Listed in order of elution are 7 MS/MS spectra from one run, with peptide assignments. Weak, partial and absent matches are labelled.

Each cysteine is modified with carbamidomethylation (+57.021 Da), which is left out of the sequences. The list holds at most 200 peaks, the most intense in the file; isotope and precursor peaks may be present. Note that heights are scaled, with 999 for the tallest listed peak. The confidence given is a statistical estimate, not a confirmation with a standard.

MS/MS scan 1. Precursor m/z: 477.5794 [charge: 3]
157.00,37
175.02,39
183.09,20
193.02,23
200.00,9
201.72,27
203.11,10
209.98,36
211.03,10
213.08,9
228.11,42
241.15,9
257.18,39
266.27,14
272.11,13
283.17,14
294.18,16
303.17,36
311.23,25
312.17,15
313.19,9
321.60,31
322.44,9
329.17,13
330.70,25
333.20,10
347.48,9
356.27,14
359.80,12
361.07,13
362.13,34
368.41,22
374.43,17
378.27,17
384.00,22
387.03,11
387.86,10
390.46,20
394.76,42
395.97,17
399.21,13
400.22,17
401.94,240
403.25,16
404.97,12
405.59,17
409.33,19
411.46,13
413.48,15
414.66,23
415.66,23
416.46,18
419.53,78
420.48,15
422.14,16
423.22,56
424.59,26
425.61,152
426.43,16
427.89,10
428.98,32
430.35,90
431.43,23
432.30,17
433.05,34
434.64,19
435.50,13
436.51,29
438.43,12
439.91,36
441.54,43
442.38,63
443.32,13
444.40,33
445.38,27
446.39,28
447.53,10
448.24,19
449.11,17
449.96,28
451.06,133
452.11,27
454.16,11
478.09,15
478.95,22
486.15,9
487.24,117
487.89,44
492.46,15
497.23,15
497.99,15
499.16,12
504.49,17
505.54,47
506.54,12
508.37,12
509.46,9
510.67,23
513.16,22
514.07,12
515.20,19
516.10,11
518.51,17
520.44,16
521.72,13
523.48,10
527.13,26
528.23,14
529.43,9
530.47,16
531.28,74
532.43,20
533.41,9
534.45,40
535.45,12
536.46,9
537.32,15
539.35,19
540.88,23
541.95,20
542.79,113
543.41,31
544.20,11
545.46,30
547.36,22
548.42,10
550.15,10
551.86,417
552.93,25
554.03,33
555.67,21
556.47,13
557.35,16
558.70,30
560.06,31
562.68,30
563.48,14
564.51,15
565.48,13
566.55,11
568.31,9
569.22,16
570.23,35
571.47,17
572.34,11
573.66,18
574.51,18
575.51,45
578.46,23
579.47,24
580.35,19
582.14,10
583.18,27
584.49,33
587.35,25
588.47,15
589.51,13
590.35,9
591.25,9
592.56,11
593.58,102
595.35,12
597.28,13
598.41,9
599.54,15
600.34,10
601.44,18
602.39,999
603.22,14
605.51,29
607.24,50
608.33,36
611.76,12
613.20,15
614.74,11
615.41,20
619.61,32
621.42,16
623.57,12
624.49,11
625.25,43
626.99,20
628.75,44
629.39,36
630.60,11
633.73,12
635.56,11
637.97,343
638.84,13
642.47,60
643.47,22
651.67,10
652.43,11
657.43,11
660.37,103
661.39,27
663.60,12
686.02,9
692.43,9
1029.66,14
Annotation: 175.02 y1; 303.17 y2; 531.28 y4; 660.37 y5; 430.35 y7++; 487.24 y8++; 551.86 y9++; 602.39 y10++; 637.97 y11++; 425.61 y11+++; 228.11 b2; 451.06 b8++; 542.79 y9-H2O++; 593.58 y10-H2O++; 401.94 y10+++ or y3; 532.43 y4 iso1; 661.39 y5 iso1
Matches: {"[Formyl]-QATENAKEEVKR": 0.90}
Precursor error: +0.2 ppm | Bonds covered: 9 of 11 | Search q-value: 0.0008 | Precursor neutral mass: 1429.716 Da | Stretches of unproven order: A6-K7, E9-V10

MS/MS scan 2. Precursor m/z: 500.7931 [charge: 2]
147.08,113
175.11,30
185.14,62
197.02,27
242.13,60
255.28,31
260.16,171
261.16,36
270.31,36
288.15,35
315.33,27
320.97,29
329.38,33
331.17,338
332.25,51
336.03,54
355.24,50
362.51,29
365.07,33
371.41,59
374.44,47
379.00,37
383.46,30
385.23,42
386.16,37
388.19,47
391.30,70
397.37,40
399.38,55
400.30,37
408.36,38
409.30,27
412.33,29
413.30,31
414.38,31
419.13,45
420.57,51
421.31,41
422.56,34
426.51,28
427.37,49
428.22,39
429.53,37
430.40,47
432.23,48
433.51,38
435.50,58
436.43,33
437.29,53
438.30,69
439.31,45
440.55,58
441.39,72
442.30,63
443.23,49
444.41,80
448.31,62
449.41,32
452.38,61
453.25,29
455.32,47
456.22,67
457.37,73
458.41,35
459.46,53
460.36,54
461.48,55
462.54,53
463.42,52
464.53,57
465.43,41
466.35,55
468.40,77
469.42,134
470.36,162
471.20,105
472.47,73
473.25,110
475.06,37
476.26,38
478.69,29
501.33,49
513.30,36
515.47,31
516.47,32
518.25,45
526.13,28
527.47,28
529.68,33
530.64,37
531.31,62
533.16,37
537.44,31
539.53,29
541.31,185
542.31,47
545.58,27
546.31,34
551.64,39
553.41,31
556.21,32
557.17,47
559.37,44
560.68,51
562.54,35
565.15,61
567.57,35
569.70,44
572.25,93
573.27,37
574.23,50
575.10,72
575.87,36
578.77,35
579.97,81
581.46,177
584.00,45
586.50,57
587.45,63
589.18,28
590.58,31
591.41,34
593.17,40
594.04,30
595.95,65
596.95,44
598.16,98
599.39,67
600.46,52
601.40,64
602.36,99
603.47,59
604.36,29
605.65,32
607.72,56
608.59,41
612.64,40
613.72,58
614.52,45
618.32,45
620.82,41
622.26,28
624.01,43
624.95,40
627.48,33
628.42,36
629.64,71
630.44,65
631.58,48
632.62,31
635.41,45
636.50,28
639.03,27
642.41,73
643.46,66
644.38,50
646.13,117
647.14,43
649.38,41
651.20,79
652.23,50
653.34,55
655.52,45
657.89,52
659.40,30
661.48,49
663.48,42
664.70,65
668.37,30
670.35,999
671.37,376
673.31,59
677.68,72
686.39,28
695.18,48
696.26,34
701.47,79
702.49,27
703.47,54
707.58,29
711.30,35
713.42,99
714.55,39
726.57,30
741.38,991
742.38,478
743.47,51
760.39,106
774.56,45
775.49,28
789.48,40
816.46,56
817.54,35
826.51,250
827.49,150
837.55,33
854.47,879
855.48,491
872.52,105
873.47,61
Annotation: 147.08 y1; 260.16 y2; 331.17 y3; 531.31 y5; 602.36 y6; 816.46 y8; 185.14 b1; 470.36 b4; 541.31 b5; 670.35 b6; 741.38 b7; 854.47 b8; 713.42 a7; 826.51 a8; 542.31 b5 iso1; 671.37 b6 iso1; 742.38 b7 iso1; 817.54 y8 iso1; 855.48 b8 iso1
Matches: {"[Formyl]-RITAAEALK": 0.60, "RIT[Formyl]AAEALK": 0.20}
The doubt is over which residue is modified.
Precursor neutral mass: 999.572 Da

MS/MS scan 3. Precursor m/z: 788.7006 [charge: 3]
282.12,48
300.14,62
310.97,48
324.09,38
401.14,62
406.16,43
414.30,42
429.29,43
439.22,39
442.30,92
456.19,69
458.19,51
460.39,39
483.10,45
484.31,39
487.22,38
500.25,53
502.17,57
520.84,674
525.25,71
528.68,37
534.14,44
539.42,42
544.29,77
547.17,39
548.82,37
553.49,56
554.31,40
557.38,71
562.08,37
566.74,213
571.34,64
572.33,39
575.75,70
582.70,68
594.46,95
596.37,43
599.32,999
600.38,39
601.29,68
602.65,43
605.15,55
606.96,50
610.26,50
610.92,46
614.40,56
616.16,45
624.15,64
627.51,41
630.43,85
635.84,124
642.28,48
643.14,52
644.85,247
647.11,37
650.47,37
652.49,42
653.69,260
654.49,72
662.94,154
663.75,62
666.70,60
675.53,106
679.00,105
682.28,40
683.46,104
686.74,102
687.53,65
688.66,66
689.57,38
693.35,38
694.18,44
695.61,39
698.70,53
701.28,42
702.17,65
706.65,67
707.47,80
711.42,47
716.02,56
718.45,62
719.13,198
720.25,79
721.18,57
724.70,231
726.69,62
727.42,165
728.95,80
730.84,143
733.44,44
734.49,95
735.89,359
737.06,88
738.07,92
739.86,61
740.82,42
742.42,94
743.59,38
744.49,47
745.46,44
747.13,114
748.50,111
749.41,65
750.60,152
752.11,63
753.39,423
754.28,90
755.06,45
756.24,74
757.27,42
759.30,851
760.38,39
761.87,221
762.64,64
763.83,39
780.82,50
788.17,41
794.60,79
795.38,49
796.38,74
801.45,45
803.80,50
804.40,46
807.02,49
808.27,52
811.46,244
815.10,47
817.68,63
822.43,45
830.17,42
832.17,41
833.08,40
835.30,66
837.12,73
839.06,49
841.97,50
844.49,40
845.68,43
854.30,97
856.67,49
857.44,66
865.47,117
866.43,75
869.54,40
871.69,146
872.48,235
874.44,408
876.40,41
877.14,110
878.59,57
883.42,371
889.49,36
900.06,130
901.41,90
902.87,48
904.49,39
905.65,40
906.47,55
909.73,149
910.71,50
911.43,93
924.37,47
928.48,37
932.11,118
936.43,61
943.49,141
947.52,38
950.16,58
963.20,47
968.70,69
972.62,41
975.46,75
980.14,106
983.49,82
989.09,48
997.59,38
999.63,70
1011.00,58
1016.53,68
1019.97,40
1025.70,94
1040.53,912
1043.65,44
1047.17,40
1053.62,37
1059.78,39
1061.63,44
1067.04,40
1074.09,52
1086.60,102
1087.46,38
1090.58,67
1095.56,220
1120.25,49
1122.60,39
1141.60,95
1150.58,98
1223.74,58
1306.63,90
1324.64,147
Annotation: 599.32 y5; 759.30 y6; 872.48 y7; 943.49 y8; 1040.53 y9; 520.84 y9++; 1141.60 y10; 679.00 y12++; 727.42 y13++; 911.43 b9; 1324.64 b13; 662.94 b13++; 747.13 b15++; 932.11 b18++; 1306.63 b13-H2O; 738.07 b15-H2O++; 883.42 b17++ or y16++; 1086.60 b21-H2O++ or y20-H2O++; 760.38 y6 iso1
Matches: {"SSPVNN[Deamidated]HSSPSQTPALCPPETR": 0.40, "SSPVN[Deamidated]NHSSPSQTPALCPPETR": 0.35, "SSPVNNHSSPSQ[Deamidated]TPALCPPETR": 0.15}
The doubt is over which residue is modified.
Precursor neutral mass: 2363.080 Da

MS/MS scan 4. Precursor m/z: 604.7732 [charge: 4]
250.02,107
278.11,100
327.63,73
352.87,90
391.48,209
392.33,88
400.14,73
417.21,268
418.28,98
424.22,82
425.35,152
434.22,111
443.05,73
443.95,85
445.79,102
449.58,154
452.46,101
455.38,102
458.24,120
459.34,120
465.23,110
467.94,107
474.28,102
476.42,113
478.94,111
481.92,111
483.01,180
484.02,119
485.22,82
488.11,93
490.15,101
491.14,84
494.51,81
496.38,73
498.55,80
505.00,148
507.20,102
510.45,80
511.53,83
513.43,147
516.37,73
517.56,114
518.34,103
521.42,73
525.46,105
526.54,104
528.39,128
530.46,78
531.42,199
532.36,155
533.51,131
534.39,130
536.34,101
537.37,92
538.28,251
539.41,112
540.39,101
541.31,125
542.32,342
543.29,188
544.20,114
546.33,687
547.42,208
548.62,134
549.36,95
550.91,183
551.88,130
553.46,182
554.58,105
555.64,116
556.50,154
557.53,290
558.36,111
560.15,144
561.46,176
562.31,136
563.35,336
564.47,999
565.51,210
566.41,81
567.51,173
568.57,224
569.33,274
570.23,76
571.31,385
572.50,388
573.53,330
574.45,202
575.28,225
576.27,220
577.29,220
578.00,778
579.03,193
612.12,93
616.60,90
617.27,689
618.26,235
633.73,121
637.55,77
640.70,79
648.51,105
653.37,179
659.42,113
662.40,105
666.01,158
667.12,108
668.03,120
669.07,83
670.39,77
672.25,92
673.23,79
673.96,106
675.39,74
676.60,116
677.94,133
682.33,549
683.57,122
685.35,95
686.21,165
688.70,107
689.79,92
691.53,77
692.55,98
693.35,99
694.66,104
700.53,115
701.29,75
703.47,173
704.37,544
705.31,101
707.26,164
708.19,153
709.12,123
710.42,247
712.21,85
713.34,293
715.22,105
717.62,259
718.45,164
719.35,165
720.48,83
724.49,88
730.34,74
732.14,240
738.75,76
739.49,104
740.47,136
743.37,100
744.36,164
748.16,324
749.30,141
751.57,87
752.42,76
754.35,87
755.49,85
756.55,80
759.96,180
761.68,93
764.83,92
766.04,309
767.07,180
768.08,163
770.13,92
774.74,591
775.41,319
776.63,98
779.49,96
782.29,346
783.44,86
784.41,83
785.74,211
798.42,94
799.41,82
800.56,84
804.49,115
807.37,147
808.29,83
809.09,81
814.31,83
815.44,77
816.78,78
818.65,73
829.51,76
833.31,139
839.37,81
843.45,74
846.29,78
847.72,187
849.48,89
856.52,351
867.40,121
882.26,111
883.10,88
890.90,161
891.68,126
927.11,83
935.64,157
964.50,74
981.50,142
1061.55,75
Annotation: 417.21 y3; 546.33 y4; 617.27 y5; 704.37 y6; 867.40 y7; 981.50 y8; 278.11 b2; 719.35 b6; 682.33 b11++; 774.74 b13++; 856.52 b14++; 400.14 y3-NH3; 964.50 y8-NH3; 766.04 b13-H2O++; 418.28 y3 iso1; 547.42 y4 iso1; 618.26 y5 iso1; 705.31 y6 iso1; 720.48 b6 iso1
Matches: {"NYNKQASEQNWANYSAEQNR via the M+1 peak": 0.98}
Bonds covered: 9 of 19 | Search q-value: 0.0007 | Precursor neutral mass: 2415.064 Da (M+1 peak) | Stretches of unproven order: N1-Y2, N3-A6, S7-W11, Q18-R20

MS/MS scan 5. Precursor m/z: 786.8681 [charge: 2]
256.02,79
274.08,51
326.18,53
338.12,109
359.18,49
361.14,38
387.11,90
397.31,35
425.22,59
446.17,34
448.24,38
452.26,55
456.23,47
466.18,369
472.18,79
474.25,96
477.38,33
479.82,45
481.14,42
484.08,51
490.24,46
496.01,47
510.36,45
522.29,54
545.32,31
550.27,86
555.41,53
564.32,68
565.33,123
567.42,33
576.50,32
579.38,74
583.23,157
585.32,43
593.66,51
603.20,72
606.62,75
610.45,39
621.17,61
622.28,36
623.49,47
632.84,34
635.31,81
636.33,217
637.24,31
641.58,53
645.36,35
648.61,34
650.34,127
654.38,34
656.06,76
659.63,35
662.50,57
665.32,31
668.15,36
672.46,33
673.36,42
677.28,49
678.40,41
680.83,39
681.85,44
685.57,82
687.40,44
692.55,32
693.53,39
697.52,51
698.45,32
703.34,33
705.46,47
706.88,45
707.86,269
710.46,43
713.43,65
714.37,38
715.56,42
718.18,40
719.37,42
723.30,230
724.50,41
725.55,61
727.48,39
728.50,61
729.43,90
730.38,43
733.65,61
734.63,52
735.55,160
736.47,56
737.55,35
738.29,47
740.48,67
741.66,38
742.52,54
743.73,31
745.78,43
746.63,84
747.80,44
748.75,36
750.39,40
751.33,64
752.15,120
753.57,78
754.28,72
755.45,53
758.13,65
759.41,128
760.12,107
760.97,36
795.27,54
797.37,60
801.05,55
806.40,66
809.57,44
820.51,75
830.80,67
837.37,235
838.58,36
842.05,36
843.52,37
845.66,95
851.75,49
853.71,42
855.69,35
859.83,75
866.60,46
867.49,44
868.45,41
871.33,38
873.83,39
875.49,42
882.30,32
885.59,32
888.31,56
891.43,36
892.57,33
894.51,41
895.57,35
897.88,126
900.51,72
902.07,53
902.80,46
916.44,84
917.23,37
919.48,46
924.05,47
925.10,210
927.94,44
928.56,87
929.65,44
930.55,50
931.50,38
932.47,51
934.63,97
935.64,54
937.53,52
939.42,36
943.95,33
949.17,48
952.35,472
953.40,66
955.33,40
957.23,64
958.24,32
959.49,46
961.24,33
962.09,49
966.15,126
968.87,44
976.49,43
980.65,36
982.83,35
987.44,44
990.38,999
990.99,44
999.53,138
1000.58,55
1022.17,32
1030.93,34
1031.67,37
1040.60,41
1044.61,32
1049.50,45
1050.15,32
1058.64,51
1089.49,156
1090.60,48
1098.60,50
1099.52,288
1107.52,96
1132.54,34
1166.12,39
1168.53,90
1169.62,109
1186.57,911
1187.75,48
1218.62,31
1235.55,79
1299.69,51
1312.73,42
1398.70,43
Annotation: 338.12 y2; 466.18 y3; 579.38 y4; 636.33 y5; 723.30 y6; 837.37 y7; 952.35 y8; 1099.52 y9; 550.27 y9++; 1186.57 y10; 650.34 y11++; 729.43 y13++; 274.08 b3; 387.11 b4; 474.25 b5; 621.17 b6; 1107.52 b11; 1235.55 b12; 1168.53 y10-H2O; 256.02 b3-H2O; 603.20 b6-H2O; 1089.49 b11-H2O; 359.18 a4; 446.17 a5; 637.24 y5 iso1; 724.50 y6 iso1; 953.40 y8 iso1; 1090.60 b11-H2O iso1; 1187.75 y10 iso1
Matches: {"N[Deamidated]SAISFDNSGIQYR": 0.99}
Precursor error: +0.0 ppm | Bonds covered: 11 of 13 | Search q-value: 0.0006 | Precursor neutral mass: 1571.722 Da | Stretches of unproven order: S2-A3, Y13-R14

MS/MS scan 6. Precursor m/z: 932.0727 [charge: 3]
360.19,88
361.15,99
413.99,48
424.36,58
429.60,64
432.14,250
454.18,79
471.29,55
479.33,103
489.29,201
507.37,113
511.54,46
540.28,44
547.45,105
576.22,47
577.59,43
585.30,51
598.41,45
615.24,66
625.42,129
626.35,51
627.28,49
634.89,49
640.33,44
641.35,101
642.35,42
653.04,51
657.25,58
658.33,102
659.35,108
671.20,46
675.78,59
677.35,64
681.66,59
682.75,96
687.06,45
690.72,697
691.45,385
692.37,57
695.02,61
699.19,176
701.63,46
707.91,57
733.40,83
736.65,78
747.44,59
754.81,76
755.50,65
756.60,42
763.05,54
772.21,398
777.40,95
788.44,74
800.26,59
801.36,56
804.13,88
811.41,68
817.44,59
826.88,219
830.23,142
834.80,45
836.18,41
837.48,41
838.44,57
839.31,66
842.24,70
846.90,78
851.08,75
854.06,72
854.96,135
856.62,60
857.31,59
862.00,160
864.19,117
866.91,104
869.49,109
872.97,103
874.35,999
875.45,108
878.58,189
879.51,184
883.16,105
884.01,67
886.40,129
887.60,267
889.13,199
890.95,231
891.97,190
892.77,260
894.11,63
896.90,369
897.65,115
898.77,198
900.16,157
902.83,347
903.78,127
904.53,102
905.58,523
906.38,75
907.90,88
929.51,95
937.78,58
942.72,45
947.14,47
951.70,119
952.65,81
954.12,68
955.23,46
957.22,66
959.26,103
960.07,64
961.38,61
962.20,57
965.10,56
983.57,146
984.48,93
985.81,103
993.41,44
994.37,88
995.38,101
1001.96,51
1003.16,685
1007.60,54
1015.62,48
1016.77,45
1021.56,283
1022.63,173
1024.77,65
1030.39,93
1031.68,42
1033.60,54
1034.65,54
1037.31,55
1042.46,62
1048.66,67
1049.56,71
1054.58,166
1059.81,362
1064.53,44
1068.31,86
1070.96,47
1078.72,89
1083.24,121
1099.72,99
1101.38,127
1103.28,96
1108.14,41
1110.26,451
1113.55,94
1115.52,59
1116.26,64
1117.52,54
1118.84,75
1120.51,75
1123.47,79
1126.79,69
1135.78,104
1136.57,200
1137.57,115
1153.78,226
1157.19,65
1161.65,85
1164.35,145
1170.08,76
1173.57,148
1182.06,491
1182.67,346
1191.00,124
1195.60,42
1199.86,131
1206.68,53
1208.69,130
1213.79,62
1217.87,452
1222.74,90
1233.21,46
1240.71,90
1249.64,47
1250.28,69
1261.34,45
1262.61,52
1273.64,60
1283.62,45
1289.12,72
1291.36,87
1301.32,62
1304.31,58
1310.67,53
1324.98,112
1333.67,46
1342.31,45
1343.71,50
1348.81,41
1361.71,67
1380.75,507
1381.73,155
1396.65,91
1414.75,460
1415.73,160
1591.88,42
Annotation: 547.45 y5; 777.40 y7; 874.35 y8; 1021.56 y9; 1136.57 y10; 1283.62 y11; 1380.75 y12; 902.83 y16++; 1003.16 y18++; 1059.81 y19++; 1110.26 y20++; 1153.78 y21++; 1182.06 y22++; 1217.87 y23++; 361.15 b3; 432.14 b4; 489.29 b5; 576.22 b6; 677.35 b7; 1078.72 b11; 1414.75 b14; 830.23 b16++; 887.60 b17++; 1324.98 b25++; 659.35 b7-H2O; 875.45 y8 iso1; 1022.63 y9 iso1; 1137.57 y10 iso1; 1381.73 y12 iso1; 1415.73 b14 iso1
Matches: {"[Formyl]-M[Oxidation]GQAGSTISNSHAQPFDFPDDSQNAK": 0.80}
Precursor neutral mass: 2793.196 Da

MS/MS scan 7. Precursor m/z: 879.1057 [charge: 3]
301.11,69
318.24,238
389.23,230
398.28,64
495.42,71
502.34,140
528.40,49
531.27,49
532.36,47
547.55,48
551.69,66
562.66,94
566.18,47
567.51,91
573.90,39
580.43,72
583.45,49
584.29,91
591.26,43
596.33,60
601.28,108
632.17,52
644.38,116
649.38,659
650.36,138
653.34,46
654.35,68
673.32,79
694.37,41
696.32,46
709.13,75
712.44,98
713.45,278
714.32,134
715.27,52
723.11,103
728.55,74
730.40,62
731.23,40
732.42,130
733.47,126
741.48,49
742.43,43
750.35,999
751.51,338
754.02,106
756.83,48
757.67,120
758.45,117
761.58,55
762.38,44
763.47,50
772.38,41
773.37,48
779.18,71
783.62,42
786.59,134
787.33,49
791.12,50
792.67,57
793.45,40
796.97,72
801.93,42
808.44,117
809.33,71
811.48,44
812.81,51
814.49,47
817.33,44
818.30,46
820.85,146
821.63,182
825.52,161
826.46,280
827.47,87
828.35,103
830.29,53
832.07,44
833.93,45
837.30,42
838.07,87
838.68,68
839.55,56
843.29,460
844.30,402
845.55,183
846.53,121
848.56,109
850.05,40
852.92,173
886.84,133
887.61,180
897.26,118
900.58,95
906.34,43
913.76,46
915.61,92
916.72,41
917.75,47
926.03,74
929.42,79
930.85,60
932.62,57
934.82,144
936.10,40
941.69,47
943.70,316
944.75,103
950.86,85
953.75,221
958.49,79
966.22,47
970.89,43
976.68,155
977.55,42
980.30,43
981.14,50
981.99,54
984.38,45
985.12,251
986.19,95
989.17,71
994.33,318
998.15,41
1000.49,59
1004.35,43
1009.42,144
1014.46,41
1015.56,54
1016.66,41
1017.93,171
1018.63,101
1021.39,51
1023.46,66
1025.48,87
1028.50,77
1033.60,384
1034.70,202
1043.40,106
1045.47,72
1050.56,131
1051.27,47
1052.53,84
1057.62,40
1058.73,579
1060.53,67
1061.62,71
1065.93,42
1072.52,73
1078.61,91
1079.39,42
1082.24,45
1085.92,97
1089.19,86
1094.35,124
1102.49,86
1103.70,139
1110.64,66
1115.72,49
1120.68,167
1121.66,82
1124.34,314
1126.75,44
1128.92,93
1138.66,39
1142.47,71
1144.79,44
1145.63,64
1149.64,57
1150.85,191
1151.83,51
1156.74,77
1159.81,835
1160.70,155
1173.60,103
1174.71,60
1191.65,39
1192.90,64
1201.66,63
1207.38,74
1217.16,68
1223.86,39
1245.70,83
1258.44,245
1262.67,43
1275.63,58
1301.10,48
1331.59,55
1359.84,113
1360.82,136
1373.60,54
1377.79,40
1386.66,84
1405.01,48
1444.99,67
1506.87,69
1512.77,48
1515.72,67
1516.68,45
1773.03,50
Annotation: 318.24 y3; 389.23 y4; 502.34 y5; 649.38 y6; 750.35 y7; 976.68 y9; 1033.60 y10; 1120.68 y11; 1191.65 y12; 1262.67 y13; 1377.79 y14; 897.26 y18++; 953.75 y19++; 1017.93 y20++; 601.28 b6; 843.29 b8; 900.58 b9; 1060.53 b10; 1258.44 b12; 1373.60 b13; 723.11 b14++; 1515.72 b15; 886.84 b18++; 943.70 b19++; 994.33 b20++; 1124.34 b22++; 1159.81 b23++; 732.42 y7-H2O; 845.55 y8-H2O; 1173.60 y12-H2O; 584.29 b6-NH3; 826.46 b8-NH3; 1043.40 b10-NH3; 985.12 b20-H2O++; 1058.73 b21-H2O++; 650.36 y6 iso1; 751.51 y7 iso1; 827.47 b8-NH3 iso1; 846.53 y8-H2O iso1; 977.55 y9 iso1; 1034.70 y10 iso1; 1121.66 y11 iso1; 1516.68 b15 iso1
Matches: {"NNSN[Deamidated]GLEIGCVVDAASGLLTFIANGK": 0.80, "NN[Deamidated]SNGLEIGCVVDAASGLLTFIANGK": 0.10, "N[Deamidated]NSNGLEIGCVVDAASGLLTFIANGK": 0.05}
The doubt is over which residue is modified.
Precursor neutral mass: 2634.295 Da

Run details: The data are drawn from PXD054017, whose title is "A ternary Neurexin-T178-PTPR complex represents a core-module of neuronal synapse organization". The study covers Mus musculus and Rattus norvegicus. The sample: material: brain membrane fraction; treatment: affinity purification with anti-GBRG2; method: Orbitrap Elite, CID top10. Digested with trypsin. Fragment m/z values are accurate only to about 0.5.